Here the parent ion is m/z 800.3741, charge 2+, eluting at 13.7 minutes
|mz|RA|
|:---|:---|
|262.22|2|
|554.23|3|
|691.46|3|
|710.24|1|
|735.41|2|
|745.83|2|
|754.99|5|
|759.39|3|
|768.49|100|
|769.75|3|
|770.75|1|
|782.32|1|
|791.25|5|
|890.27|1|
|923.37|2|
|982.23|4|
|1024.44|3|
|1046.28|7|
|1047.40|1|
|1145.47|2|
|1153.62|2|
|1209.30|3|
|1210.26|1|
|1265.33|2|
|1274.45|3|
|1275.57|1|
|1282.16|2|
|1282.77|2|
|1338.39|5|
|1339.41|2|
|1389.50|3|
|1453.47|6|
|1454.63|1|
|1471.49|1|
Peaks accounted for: y2 +DK = 262.22, y4 +YE = 554.23, y6 +GV = 710.24, y9 +TGR = 1024.44, y10 +E = 1153.62, y12^2+ +VE = 691.46, b8 = 890.27, b10 +GV = 1046.28, b11 +Y = 1209.30, b12 +E = 1338.39, b13 +D = 1453.47, prec-H2O^2+ = 791.25, b10 13C = 1047.40, b11 13C = 1210.26, b12 13C = 1339.41, b13 13C = 1454.63
Proposed peptide: M[+15.9949]AVEETGRGVYEDK
Probability: 99%
Elemental formula: C66H106N18O26S
Calculated mass: 1598.7246 Da
Error: +5.6 ppm
Bond coverage: 8 of 13
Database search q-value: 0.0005
Protein: Aldehyde-alcohol dehydrogenase (C8U37_1337, A0A2T5I843)
Measured neutral mass: 1598.734 Da
Order taken from the database: M1-A2, V3-E4, T6-R8, G9-V10

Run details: Sample from Trichococcus patagoniensis. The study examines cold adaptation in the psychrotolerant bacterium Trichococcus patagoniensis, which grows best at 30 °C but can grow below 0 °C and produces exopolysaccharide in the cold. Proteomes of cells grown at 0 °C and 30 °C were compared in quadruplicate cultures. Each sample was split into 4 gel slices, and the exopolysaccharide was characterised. Experimental condition: strain: DSM 18806T; material: cells; treatment: growth at 30 °C; extract: French press lysate, in-gel tryptic digest; fraction: gel slice a. Proteolysis: trypsin. Fragmentation by CID; spectra measured on LTQ Orbitrap. Fragment masses are of low resolution, good to about 0.5 m/z.